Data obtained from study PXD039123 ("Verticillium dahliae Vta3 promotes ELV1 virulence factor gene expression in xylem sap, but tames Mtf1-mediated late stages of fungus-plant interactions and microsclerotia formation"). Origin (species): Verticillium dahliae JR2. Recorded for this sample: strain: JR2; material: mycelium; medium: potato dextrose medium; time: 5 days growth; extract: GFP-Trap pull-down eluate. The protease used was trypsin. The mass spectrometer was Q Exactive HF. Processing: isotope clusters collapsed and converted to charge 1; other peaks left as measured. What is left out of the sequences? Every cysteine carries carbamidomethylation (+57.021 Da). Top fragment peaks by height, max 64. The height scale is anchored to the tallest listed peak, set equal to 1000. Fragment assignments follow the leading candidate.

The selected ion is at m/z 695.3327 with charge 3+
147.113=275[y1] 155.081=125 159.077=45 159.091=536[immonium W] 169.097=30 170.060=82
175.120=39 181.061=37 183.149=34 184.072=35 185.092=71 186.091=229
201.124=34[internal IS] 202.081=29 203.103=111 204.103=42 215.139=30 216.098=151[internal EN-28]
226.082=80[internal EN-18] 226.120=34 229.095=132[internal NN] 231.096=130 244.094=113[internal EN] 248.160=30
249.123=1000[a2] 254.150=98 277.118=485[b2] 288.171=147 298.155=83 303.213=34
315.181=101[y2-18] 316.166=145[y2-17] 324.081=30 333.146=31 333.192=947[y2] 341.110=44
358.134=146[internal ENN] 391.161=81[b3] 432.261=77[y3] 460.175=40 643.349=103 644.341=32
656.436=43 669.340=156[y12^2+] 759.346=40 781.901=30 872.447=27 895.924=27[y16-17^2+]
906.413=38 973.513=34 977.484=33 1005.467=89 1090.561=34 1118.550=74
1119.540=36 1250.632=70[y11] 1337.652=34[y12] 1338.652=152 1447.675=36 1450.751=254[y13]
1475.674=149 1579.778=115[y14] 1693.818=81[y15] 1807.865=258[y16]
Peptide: FENNEISGSRGEANFVWK
Match confidence: 0.99
Modifications: none
Formula: C92H134N26O30
Monoisotopic mass: 2082.9759 Da
Precursor mass error: +0.2 ppm
Backbone bonds with an ion: 9 of 17
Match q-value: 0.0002
Order taken from the database: F1-E2, G8-F15